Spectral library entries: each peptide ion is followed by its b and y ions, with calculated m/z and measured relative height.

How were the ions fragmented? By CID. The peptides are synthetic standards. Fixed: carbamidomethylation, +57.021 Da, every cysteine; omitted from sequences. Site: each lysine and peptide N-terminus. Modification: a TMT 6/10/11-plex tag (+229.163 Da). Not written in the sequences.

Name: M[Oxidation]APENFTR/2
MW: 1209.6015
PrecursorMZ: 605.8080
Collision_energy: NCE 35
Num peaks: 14
175.119 5 y1
276.167 3 y2
377.206 19 b1
423.235 3 y3
448.243 26 b2
537.278 100 y4
545.295 7 b3
666.321 3 y5
674.338 59 b4
763.373 57 y6
788.381 21 b5
834.410 50 y7
935.449 14 b6
1036.497 22 b7

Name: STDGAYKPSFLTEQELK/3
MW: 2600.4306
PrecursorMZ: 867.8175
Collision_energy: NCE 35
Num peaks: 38
317.202 4 b1
373.734 1 y4^2
376.276 17 y1
418.250 4 b2
488.779 1 y6^2
489.360 25 y2
533.277 85 b3
590.298 10 b4
591.332 56 b7^2
618.402 16 y3
639.858 2 b8^2
661.335 9 b5
662.372 1 y9^2
683.374 8 b9^2
710.898 4 y10^2
746.461 23 y4
756.909 32 b10^2
813.451 46 b11^2
824.399 12 b6
875.504 8 y5
889.527 18 y11^2
928.496 38 b13^2
971.059 11 y12^2
976.551 31 y6
992.525 26 b14^2
1006.577 5 y13^2
1035.088 100 y14^2
1057.046 53 b15^2
1089.635 18 y7
1092.601 10 y15^2
1113.588 25 b16^2
1143.125 14 y16^2
1181.657 13 b7
1236.704 8 y8
1323.736 3 y9
1420.788 47 y10
1512.810 1 b10
1625.894 1 b11

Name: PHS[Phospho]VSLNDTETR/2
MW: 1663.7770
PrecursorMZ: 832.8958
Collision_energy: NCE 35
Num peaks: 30
276.167 30 y2
368.167 2 y6^2
405.209 3 y3
424.709 2 y7^2
464.282 30 b2
465.736 5 b6^2
506.257 100 y4
517.759 4 y9^2
580.271 4 b8^2
601.258 5 y10^2
621.284 14 y5
630.795 5 b9^2
631.280 7 b3
669.788 5 y11^2
695.316 6 b10^2
730.349 40 b4
735.327 65 y6
745.840 12 b11^2
817.381 23 b5
848.411 23 y7
930.465 4 b6
935.443 97 y8
1034.511 77 y9
1044.508 14 b7
1159.535 57 b8
1201.510 14 y10
1260.582 2 b9
1338.569 10 y11
1389.625 12 b10
1490.673 5 b11

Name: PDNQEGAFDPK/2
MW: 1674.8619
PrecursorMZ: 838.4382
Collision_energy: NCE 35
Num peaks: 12
376.276 6 y1
442.250 8 b2
473.328 100 y2
556.293 1 b3
588.355 1 y3
684.351 2 b4
813.394 4 b5
863.482 2 y6
941.453 2 b7
1088.521 1 b8
1203.548 42 b9
1234.627 2 y9

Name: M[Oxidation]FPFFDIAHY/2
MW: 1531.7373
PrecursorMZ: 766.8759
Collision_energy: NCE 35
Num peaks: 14
319.140 29 y2
377.206 3 b1
390.177 10 y3
503.261 16 y4
524.274 7 b2
618.288 4 y5
676.339 56 b9^2
768.395 2 b4
915.464 6 b5
1009.478 7 y8
1030.491 53 b6
1143.575 26 b7
1156.546 4 y9
1214.612 100 b8

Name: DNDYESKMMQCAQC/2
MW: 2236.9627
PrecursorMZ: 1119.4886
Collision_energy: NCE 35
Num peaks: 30
345.197 7 b1
459.240 5 b2
538.175 3 y4
574.267 60 b3
655.835 9 b7^2
666.233 2 y5
721.355 16 b8^2
737.330 9 b4
786.876 13 b9^2
797.274 2 y6
850.905 32 b10^2
866.373 30 b5
928.314 2 y7
930.920 34 b11^2
947.394 1 y13^2
953.405 6 b6
966.439 37 b12^2
1030.468 100 b13^2
1285.572 8 y8
1310.663 13 b7
1372.604 28 y9
1441.703 15 b8
1501.647 6 y10
1572.744 15 b9
1664.710 37 y11
1700.802 10 b10
1779.737 2 y12
1860.833 2 b11
1893.780 9 y13
1931.870 3 b12

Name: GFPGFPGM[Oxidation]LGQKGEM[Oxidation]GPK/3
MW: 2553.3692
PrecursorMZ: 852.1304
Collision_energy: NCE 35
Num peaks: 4
434.260 67 b2
735.403 67 b5
939.503 33 b14^2
1061.065 100 y16^2

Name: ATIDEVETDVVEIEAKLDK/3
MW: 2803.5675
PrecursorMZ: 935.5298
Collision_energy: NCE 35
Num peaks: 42
301.207 6 b1
376.276 77 y1
402.255 6 b2
481.326 3 y4^2
491.303 17 y2
515.339 14 b3
516.845 30 y5^2
581.366 9 y6^2
604.387 33 y3
630.366 38 b4
637.908 23 y7^2
702.429 16 y8^2
751.963 8 y9^2
759.409 27 b5
801.498 44 y10^2
858.477 38 b6
909.535 25 y12^2
961.645 16 y4
974.056 6 y13^2
987.520 22 b7
1023.590 20 y14^2
1032.682 17 y5
1088.112 30 y15^2
1088.567 30 b8
1101.101 31 b16^2
1145.625 22 y16^2
1157.643 31 b17^2
1161.724 17 y6
1202.167 14 y17^2
1203.594 31 b9
1215.157 100 b18^2
1252.691 23 y18^2
1274.808 8 y7
1302.663 19 b10
1401.731 6 b11
1403.851 12 y8
1502.919 5 y9
1530.774 6 b12
1601.988 2 y10
1643.858 3 b13
1717.015 2 y11
1772.900 3 b14

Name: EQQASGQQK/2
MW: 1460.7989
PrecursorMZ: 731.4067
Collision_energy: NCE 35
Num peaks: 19
359.213 55 b1
376.276 63 y1
424.245 2 y6^2
487.271 76 b2
488.275 7 y7^2
504.334 43 y2
552.304 3 y8^2
615.330 74 b3
632.393 12 y3
686.367 99 b4
689.414 50 y4
773.399 40 b5
776.446 90 y5
830.421 16 b6
847.484 100 y6
958.479 62 b7
975.542 72 y7
1086.538 76 b8
1103.601 45 y8

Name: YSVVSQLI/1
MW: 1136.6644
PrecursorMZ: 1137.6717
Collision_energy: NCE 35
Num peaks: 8
393.234 3 b1
480.266 6 b2
579.334 16 b3
678.402 30 b4
745.445 1 y7
765.434 13 b5
893.493 52 b6
1006.577 100 b7